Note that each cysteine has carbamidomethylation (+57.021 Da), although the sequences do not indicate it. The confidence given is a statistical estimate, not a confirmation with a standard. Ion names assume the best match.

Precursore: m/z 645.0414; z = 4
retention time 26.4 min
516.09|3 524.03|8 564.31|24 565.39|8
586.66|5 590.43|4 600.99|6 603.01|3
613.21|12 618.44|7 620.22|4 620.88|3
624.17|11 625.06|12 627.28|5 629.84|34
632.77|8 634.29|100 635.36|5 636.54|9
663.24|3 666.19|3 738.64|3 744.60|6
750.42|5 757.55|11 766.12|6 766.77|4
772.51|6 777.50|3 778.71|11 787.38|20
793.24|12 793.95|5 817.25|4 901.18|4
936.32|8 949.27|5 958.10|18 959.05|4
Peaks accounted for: 564.31 (y5), 663.24 (y6 +V), 777.50 (y7 +N), 793.24 (y21³⁺), 958.10 (b17²⁺), 524.03 (b8²⁺ or y10²⁺), 757.55 (b13-H2O²⁺ or y15-H2O²⁺), 565.39 (y5 M+1)
Peptide matches:
  SIEM[Oxidation]HHEQLAEATPGDNVGFNVK and a calcium ion in place of two protons (+37.947 Da), position not fixed by the fragments	about even, 40%
Observed mass: 2576.136 Da

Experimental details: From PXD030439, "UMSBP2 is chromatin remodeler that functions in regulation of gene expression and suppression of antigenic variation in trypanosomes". Taxon: Trypanosoma brucei. Sample conditions: material: cell lysate; treatment: affinity pull-down with TbUMSBP2 bait; extract: high-salt eluate, SDS-PAGE gel band, tryptic digest. The digestion used trypsin. Acquisition details: instrument LTQ Orbitrap, fragmentation CID. Low-resolution MS/MS; allow 0.5 m/z on fragment masses.